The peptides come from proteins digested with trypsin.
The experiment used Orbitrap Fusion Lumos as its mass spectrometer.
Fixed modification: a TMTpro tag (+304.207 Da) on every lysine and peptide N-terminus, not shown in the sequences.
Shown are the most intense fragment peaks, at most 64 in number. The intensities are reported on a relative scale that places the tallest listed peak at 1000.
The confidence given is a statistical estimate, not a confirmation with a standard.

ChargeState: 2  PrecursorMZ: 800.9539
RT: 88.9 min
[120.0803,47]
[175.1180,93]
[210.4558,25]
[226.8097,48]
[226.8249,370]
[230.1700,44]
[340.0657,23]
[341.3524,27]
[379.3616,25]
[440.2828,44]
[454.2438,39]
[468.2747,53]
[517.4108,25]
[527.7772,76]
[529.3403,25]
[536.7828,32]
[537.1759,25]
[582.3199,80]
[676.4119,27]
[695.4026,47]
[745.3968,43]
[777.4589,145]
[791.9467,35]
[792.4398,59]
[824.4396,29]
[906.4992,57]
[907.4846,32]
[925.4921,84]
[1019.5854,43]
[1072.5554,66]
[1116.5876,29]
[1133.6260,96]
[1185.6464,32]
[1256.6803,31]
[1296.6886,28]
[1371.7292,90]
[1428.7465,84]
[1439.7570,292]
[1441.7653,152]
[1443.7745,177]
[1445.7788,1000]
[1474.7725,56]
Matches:
1) YNIETFLAAVR - 99%
Chemical formula: C68[13C]7H118N16[15N]2O20
Monoisotopic mass: 1599.8945 Da
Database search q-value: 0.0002
Measured neutral mass: 1599.893 Da
Order not shown by the fragments: A9-V10
Ion assignments:
y1: 175.1180
y5: 529.3403
y6: 676.4119
y7: 777.4589
y8: 906.4992
y9: 1019.5854
y10: 1133.6260
b1: 468.2747
b2: 582.3199
b3: 695.4026
b4: 824.4396
b5: 925.4921
b6: 1072.5554
b7: 1185.6464
b8: 1256.6803
b5-H2O: 907.4846
a1: 440.2828
p-H2O^2+: 791.9467
p-NH3^2+: 792.4398
Imm-F: 120.0803